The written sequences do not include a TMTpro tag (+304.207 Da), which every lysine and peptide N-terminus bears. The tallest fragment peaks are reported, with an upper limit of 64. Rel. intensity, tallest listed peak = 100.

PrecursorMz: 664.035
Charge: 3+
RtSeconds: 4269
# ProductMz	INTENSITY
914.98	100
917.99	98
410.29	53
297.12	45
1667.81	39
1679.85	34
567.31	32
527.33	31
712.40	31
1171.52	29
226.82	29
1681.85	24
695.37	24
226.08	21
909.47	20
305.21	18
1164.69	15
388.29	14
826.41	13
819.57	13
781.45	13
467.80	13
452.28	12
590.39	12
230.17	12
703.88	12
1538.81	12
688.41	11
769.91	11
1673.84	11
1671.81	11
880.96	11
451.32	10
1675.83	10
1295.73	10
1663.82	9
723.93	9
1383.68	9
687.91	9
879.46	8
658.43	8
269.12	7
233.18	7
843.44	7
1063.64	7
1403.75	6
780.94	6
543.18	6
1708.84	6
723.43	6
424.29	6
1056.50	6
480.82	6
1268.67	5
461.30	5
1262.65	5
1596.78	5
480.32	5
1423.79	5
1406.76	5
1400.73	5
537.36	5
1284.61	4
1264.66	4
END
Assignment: FDQMTEDLVKR [99%]
PTMs: only the fixed ones; Formula: C75[13C]14H146N18[15N]4O26S; Calculated mass: 1989.0850 Da; Explained intensity: 34%; From protein: Chaperone protein DnaK (dnaK, Q6MNF8); Position in protein: 297-307; Organism: Bdellovibrio bacteriovorus
Ions assigned: 410.29: y4²⁺, 567.31: b2, 712.40: y9²⁺, 1171.52: b7, 695.37: b3, 305.21: intact tag, 1164.69: y7, 826.41: b4, 819.57: y4, 467.80: y5²⁺, 452.28: b1, 590.39: y2-NH3, 703.88: y9-NH3²⁺, 1538.81: y10, 769.91: y10²⁺, 1295.73: y8, 1383.68: b9, 1063.64: y6, 424.29: a1, 1056.50: b6, 1423.79: y9, 1406.76: y9-NH3, 1284.61: b8

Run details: The sample comes from Bdellovibrio bacteriovorus HD100. Sample conditions: strain: HD100 and K-12 MG1655; material: cell pellet; genotype: wild type; medium: Ca/HEPES buffer. Proteins were proteolysed with trypsin. Spectra were acquired on Orbitrap Fusion Lumos.